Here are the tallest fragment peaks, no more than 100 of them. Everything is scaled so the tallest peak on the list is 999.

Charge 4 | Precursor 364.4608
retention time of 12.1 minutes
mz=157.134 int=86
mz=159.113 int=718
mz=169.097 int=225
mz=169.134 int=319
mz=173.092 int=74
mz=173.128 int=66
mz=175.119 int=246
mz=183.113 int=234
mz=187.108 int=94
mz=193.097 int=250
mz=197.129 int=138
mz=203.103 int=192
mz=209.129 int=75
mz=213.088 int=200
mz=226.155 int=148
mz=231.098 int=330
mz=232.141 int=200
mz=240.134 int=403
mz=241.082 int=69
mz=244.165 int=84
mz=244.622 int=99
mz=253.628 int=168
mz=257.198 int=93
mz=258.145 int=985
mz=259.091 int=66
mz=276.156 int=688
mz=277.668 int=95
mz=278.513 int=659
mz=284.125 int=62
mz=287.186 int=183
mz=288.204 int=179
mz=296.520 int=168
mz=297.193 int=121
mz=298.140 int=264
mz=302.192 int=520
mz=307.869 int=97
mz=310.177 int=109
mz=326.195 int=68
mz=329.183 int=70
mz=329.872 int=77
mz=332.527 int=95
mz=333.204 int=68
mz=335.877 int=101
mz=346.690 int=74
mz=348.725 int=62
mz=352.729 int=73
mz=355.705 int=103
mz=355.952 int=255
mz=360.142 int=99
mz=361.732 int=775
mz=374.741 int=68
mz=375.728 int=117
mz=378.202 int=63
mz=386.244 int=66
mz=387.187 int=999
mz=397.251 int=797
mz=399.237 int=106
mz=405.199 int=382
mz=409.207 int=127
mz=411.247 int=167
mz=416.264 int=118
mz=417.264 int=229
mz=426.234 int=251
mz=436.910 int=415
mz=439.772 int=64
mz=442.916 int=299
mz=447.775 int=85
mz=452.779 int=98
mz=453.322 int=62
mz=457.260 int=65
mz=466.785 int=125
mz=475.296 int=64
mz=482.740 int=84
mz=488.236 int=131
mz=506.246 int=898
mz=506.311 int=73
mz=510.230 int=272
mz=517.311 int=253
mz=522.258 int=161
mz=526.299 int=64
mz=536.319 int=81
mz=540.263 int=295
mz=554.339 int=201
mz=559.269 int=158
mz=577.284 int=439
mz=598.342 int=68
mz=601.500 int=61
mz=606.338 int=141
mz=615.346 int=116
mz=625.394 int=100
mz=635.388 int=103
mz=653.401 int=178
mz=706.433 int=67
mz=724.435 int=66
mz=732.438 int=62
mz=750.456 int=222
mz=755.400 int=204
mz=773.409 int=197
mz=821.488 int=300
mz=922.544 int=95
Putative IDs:
- KPAEKKPVATEEK [0.99]
Mods: none; Molecular formula: C64H111N17O21; Precursor mass error: +0.0 ppm; Share of listed intensity explained: 50%; Bond coverage: 11 of 12; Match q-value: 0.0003; Neutral mass: 1453.814 Da; Residues whose order the peaks leave open: P7-V8
Peak labels: y2 (276.156), y3 (405.199), y3^2+ (203.103), y4 (506.246), y4^2+ (253.628), y5 (577.284), y7 (773.409), y11^2+ (615.346), y12^3+ (442.916), b2 (226.155), b3 (297.193), b4 (426.234), b5 (554.339), b5^2+ (277.668), b8^2+ (439.772), b9^2+ (475.296), b12^3+ (436.910), y2-H2O (258.145), y3-H2O (387.187), y4-H2O (488.236), y4-H2O^2+ (244.622), y5-H2O (559.269), y7-H2O (755.400), y7-H2O^2+ (378.202), y11-H2O^2+ (606.338), b2-NH3 (209.129), b4-NH3 (409.207), b5-H2O (536.319), b6-NH3^2+ (333.204), b9-NH3^2+ (466.785), b10-NH3^2+ (517.311), PA internal (169.097), PV-CO internal (169.134), AT internal (173.092), PV internal (197.129), TE-H2O internal (213.088), TE internal (231.098), EE-H2O internal (241.082), KK internal (257.198), EE internal (259.091), PAE internal (298.140), AEK internal (329.183), TEE internal (360.142), EKK internal (386.244), KKPV internal (453.322)

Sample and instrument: The biological source of the sample is Nicotiana benthamiana. Agroinfiltrated leaves; biotin-labelled proteins enriched on streptavidin beads, or GFP-fusions immunoprecipitated with anti-GFP nanobody beads; on-bead or S-trap trypsin digestion; C18 nanoLC, Q Exactive Plus positive mode, top-10 DDA. Recorded for this sample: material: leaf. Proteins were proteolysed with trypsin. Fragmentation method: HCD.